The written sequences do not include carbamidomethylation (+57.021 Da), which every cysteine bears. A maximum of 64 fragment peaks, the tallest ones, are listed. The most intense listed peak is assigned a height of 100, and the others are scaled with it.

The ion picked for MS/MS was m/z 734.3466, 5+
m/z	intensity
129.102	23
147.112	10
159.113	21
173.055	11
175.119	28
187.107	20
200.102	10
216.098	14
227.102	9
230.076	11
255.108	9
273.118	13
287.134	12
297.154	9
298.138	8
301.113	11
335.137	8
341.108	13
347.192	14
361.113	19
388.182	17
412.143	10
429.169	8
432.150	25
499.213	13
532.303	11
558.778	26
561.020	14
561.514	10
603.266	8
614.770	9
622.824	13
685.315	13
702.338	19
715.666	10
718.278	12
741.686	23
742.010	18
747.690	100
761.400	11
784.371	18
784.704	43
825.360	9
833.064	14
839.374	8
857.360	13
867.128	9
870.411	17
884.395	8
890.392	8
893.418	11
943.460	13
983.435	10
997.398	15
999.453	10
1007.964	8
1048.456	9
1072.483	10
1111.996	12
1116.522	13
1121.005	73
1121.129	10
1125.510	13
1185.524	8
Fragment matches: 147.112 (y1 +K); 347.192 (y3 +AE); 532.303 (y5 +GK); 558.778 (y10++); 622.824 (y11++ +K); 943.460 (y17++); 747.690 (y20+++ +PEE); 833.064 (y23+++ +GAQ); 187.107 (b2 +VS); 702.338 (b7); 614.770 (b13++); 129.102 (y1-H2O); 297.154 (b3-H2O); 298.138 (b3-NH3); 685.315 (b7-NH3); 159.113 (a2); 230.076 (internal-GDG); 255.108 (internal-SQG-H2O); 273.118 (internal-SQG); 287.134 (internal-TQG); 301.113 (internal-GDGA); 388.182 (internal-GSKD)
Interpretation: VSQGSKDPAEGDGAQPEETPRDGDKPEETQGKAEK [90%]
Mods: none | Chemical formula: C149H239N45O63 | Theoretical neutral mass: 3666.6881 Da | Error: +2.3 ppm | Intensity explained: 39% | From protein: Neutral alpha-glucosidase AB (GANAB, Q14697) | Position in protein: 186-220 | Species: Homo sapiens

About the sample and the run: Species: Homo sapiens. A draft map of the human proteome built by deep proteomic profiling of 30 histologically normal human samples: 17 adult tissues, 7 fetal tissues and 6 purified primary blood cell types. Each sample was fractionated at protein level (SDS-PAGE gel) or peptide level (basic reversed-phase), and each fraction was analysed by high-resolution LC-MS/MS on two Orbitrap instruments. Sample conditions: clinical group: histologically normal; time: fetal; material: liver; extract: basic reversed-phase peptide fractionation; method: basic reversed-phase fractionation, LTQ Orbitrap Elite; fraction: 22. Digestion: trypsin. Fragmentation by HCD.